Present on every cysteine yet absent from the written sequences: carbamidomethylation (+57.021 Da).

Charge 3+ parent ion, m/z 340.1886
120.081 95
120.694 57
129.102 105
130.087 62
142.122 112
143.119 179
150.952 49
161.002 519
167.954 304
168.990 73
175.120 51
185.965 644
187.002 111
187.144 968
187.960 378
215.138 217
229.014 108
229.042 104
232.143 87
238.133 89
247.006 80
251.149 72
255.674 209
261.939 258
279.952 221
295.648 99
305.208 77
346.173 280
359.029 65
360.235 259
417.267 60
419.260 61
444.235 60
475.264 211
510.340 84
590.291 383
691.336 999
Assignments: 175.120 -> y(1) +R | 475.264 -> y(4) +AQT | 238.133 -> y(4)++ | 590.291 -> y(5) +D | 295.648 -> y(5)++ | 691.336 -> y(6) +T | 346.173 -> y(6)++ | 215.138 -> b(2) +LT | 444.235 -> y(8)-H2O++ | 187.144 -> a(2)
Assignment: LTLTDAQTR
Certainty: 98%
Runners-up: nothing close
Modifications: none; Calculated mass: 1017.5455 Da; Cleavages seen: 5 of 8; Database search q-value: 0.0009; Protein match: Plakophilin-4 (PKP4, Q99569); Protein positions: 316-324; Specificity: one end was not made by the enzyme; Order taken from the database: L1-T2, A6-T8

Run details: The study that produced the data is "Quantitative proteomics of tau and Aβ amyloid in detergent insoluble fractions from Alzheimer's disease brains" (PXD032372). Biological source: Homo sapiens. The sample: material: frontal cortex; clinical group: Alzheimer's disease. The protease used was trypsin. Note that the data were acquired on Orbitrap Eclipse with HCD fragmentation.